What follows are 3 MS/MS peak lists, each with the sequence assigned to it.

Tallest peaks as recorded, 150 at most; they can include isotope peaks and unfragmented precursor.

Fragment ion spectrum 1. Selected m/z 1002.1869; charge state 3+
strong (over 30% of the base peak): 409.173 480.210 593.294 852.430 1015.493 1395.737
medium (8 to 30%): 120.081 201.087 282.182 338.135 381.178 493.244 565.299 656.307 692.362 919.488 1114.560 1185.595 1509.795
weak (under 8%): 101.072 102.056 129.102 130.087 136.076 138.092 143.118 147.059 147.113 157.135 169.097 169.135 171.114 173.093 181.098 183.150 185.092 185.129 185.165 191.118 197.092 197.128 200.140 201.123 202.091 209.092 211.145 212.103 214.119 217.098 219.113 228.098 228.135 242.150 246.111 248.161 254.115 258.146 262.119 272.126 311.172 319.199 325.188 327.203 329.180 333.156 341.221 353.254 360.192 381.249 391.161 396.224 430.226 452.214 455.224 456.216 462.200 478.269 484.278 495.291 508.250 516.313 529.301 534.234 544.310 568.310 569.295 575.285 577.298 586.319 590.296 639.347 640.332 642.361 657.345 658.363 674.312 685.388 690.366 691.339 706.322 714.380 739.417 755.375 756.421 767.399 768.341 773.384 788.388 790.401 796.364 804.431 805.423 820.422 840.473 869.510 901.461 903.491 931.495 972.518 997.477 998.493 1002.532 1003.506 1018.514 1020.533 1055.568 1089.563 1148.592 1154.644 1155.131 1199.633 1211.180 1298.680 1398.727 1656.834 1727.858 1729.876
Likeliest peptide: [-17.0265]-QPEAAIVQVTSGLAFNPLAVYPVYC[+71.0371]ATK, probability 90%
What each peak is: 101.072 is Imm-Q, 102.056 is Imm-E, 120.081 is Imm-F, 129.102 is y1-H2O, 130.087 is y1-NH3, 136.076 is Imm-Y, 143.118 is int(GL-CO), 147.113 is y1, 157.135 is int(AI-CO), 169.135 is int(PV-CO), 171.114 is int(GL), 173.093 is int(AT), 181.098 is a2, 183.150 is int(PL-CO), 185.129 is int(AI), 191.118 is int(AF-CO), 197.128 is int(PV), 200.140 is int(VQ-CO), 201.087 is int(EA), 201.123 is int(VT), 202.091 is int(EA) iso1, 209.092 is b2, 211.145 is int(PL), 212.103 is int(NP), 219.113 is int(AF), 228.098 is int(TSG-H2O), 228.135 is int(VQ), 242.150 is int(GLA), 246.111 is int(TSG), 248.161 is y2, 254.115 is int(EAA-H2O), 258.146 is int(SGL), 262.119 is int(FN), 272.126 is int(EAA), 282.182 is int(PLA), 311.172 is int(QVT-H2O), 319.199 is y3, 325.188 is int(NPL), 327.203 is int(VQV), 329.180 is int(QVT), 333.156 is int(AFN), 338.135 is b3, 341.221 is int(IVQ), 360.192 is int(VYP), 381.178 is a4, 381.249 is int(PLAV), 391.161 is b4-H2O, 396.224 is int(NPLA), 409.173 is b4, 452.214 is a5, 462.200 is b5-H2O, 480.210 is b5, 493.244 is y4, 508.250 is y8++, 544.310 is int(PLAVY), 565.299 is a6, 575.285 is b6-H2O, 593.294 is b6, 656.307 is y5, 692.362 is b7, 706.322 is int(PVYC[+71.0371]AT), 755.375 is y6, 820.422 is b8, 852.430 is y7, 919.488 is b9, 997.477 is y8-H2O, 1015.493 is y8, 1020.533 is b10, 1089.563 is b11-H2O, 1114.560 is y9, 1148.592 is y21-NH3++, 1185.595 is y10, 1298.680 is y11, 1395.737 is y12, 1398.727 is y26++, 1656.834 is y14

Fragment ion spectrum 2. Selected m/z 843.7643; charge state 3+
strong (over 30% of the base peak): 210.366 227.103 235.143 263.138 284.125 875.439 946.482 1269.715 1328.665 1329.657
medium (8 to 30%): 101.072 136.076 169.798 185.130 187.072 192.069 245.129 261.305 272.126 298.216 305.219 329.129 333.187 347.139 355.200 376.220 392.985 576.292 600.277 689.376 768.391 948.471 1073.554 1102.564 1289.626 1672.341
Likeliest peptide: VYILGEGNQVQPEGVAGELC[+71.0371]VAGR, probability 90%
What each peak is: 101.072 is Imm-Q, 136.076 is Imm-Y, 187.072 is int(GE), 227.103 is int(PE), 235.143 is a2, 245.129 is b2-H2O, 263.138 is b2, 284.125 is int(PEG), 376.220 is b3, 576.292 is y5, 689.376 is y6, 875.439 is y8, 946.482 is y9, 1073.554 is b10, 1102.564 is y11, 1328.665 is y13, 1329.657 is y13 iso1

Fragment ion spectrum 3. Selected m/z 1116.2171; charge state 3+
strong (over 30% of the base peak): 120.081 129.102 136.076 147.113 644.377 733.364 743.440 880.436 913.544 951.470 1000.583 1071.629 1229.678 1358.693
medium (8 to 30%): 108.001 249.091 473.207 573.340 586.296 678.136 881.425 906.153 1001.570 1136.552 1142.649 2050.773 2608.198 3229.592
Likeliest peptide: NRSDLFFAGQM[Oxidation]TGVEGYVESAASGLVAGINAAK, probability 90%
Molecular formula: C145H228N40O49S; Share of listed intensity explained: 80%; Backbone bonds with an ion: 15 of 32
What each peak is: 120.081 is Imm-F, 129.102 is y1-H2O, 136.076 is Imm-Y, 147.113 is y1, 249.091 is int(M[Oxidation]T), 473.207 is b4, 573.340 is y6, 586.296 is b5, 644.377 is y7, 733.364 is b6, 743.440 is y8, 880.436 is b7, 913.544 is y10, 951.470 is b8, 1000.583 is y11, 1071.629 is y12, 1136.552 is b10, 1142.649 is y13, 1229.678 is y14

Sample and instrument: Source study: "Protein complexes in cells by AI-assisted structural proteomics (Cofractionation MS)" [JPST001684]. Organism: Bacillus subtilis subsp. subtilis str. 168. Digestion: trypsin. The peptides were measured on Q Exactive.